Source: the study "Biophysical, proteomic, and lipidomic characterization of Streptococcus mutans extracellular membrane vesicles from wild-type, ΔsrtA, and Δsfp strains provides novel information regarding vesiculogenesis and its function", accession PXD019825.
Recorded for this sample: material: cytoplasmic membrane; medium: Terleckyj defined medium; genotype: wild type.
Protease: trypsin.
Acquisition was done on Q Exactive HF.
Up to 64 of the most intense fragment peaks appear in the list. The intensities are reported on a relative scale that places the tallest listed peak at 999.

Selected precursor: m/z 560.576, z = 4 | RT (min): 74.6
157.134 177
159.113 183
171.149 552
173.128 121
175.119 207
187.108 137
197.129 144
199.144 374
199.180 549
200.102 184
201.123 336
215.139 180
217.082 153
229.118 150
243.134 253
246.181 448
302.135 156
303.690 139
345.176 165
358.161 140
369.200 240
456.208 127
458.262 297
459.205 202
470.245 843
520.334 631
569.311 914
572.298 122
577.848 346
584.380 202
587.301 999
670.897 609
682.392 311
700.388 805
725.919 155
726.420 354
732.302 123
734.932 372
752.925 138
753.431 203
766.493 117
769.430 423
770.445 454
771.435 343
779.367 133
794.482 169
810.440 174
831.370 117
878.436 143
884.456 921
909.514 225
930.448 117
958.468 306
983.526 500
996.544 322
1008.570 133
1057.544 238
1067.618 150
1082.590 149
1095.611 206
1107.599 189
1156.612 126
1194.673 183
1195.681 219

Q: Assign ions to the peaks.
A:
- y3(2+), 173.128
- y2, 246.181
- internal-SVD, 302.135
- b3, 345.176
- internal-DIE, 358.161
- b4, 458.262
- internal-TDIE, 459.205
- y9(2+), 520.334
- y10(2+), 577.848
- b5, 587.301
- y12(2+), 670.897
- b6, 700.388
- y13-18(2+), 725.919
- y13-17(2+), 726.420
- y13(2+), 734.932
- y14(2+), 770.445

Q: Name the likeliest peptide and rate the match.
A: {"KTDIEIAQSVDLRPITNVVK": "probable, 90%"}

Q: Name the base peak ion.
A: Peak m/z 587.301 -> b5: the first 5 residues (KTDIE), charge 1+.

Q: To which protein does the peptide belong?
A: Formate--tetrahydrofolate ligase (fhs, Q59925), residues 2 to 21.